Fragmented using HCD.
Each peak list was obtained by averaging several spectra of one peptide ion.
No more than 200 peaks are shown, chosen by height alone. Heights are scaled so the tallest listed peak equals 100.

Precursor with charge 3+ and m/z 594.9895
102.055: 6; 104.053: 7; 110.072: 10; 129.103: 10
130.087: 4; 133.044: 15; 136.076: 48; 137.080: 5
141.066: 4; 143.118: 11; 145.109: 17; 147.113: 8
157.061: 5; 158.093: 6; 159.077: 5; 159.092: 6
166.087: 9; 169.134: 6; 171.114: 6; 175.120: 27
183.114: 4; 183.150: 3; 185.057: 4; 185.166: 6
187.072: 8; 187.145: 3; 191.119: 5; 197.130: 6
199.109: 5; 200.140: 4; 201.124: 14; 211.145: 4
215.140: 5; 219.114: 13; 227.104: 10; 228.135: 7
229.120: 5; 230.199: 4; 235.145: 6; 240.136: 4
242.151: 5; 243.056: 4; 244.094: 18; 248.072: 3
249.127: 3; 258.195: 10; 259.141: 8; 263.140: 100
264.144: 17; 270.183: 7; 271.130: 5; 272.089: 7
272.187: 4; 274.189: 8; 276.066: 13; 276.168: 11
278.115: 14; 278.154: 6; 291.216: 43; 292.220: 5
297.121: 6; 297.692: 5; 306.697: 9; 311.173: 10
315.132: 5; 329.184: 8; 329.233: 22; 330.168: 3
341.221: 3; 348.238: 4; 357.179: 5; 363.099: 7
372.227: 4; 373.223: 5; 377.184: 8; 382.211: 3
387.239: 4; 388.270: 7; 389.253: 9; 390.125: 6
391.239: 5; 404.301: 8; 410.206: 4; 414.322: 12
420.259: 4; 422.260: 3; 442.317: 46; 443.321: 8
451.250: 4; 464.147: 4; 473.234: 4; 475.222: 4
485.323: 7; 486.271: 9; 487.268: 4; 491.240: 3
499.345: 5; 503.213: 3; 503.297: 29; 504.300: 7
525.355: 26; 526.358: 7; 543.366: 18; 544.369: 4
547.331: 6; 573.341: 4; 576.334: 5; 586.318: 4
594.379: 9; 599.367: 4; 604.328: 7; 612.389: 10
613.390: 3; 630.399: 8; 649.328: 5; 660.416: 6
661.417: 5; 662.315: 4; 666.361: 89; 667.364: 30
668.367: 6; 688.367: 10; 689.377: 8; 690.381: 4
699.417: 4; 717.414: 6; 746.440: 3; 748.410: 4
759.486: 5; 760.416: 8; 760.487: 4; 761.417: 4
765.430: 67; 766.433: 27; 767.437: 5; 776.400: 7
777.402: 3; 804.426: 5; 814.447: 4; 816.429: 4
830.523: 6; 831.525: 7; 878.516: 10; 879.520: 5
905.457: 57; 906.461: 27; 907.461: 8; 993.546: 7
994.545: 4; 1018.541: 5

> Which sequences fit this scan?
[+144.1021]-IALTSC[+57.0215]DIVYNLTR
ID confidence: near certain, 99%
Not ruled out: none

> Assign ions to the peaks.
y1 175.120, y2 276.168, y3 389.253, y4 503.297, y5 666.361, y6 765.430, y7 878.516, y8 993.546, b1 258.195, b2 329.233, b3 442.317, b4 543.366, b5 630.399, b7 905.457, b8 1018.541, y1-NH3 158.093, y2-NH3 259.141, y3-NH3 372.227, y4-NH3 486.271, y5-NH3 649.328, y6-NH3 748.410, b4-H2O 525.355, b5-H2O 612.389, a1 230.199, a3 414.322, LT-CO internal 187.145, LT-H2O internal 197.130, NL-CO internal 200.140, DI-CO internal 201.124, LT internal 215.140, NL internal 228.135, DI internal 229.120, VY-CO internal 235.145, SC[+57.0215] internal 248.072, VY internal 263.140, C[+57.0215]D internal 276.066, YN internal 278.115, NLT-H2O internal 311.173, NLT internal 329.184, SC[+57.0215]D internal 363.099, VYN internal 377.184, TSC[+57.0215]D internal 464.147, imm. C(cam) 133.044, imm. Y 136.076, whole tag 145.109, imm. Y 13C 137.080, VY internal 13C 264.144, b3 13C 443.321, y4-NH3 13C 487.268, y4 13C 504.300, b4-H2O 13C 526.358, b4 13C 544.369, b5-H2O 13C 613.390, y5 13C 667.364, y5 13C2 668.367, y6 13C 766.433, y6 13C2 767.437, y7 13C 879.520, b7 13C 906.461, b7 13C2 907.461, y8 13C 994.545

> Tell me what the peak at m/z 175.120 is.
The peak at m/z 175.120 is assigned to y1, which represents the last residue (R), charge 1+.

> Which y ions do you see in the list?
y1, y2, y3, y4, y5, y6, y7 and y8.